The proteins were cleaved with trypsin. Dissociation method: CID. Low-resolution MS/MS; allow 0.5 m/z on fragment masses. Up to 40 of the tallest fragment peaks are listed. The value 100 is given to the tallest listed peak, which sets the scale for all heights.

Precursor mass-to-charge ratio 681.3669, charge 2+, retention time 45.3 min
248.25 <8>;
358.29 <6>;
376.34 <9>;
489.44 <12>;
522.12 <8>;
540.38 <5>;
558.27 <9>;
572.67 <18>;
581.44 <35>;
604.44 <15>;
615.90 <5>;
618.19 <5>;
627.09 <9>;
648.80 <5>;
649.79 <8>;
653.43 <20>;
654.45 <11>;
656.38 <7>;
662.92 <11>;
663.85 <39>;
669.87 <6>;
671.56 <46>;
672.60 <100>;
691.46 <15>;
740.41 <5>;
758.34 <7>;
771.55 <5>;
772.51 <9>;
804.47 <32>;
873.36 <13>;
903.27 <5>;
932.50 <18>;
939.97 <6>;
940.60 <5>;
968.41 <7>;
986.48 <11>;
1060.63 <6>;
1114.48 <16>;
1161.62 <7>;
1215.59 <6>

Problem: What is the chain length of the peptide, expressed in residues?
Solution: 12 residues long.

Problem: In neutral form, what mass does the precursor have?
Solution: First m/z − 1.00728, then × 2: 1360.719 Da.

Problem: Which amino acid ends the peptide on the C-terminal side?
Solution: K, that is, lysine.

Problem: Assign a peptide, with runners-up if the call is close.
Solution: SLTQQISDLQTK
Estimated confidence: almost certain, 99%

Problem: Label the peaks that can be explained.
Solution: y2 = 248.25 | y3 = 376.34 | y4 = 489.44 | y5 = 604.44 | y6 = 691.46 | y7 = 804.47 | y8 = 932.50 | y9 = 1060.63 | y10 = 1161.62 | y10++ = 581.44 | b5 = 558.27 | b6 = 671.56 | b7 = 758.34 | b8 = 873.36 | b9 = 986.48 | b10 = 1114.48 | b11 = 1215.59 | y3-H2O = 358.29 | b5-H2O = 540.38 | b6-H2O = 653.43 | b7-H2O = 740.41 | b9-H2O = 968.41 | p-H2O++ = 672.60

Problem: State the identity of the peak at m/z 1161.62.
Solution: m/z 1161.62 is y10: the last 10 residues (TQQISDLQTK), charge 1+.

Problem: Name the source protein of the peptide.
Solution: Dolichyl-diphosphooligosaccharide--protein glycosyltransferase subunit 1 (CGI_10023347, K1QWZ6), residues 519 to 530 (shared; other genes: 3).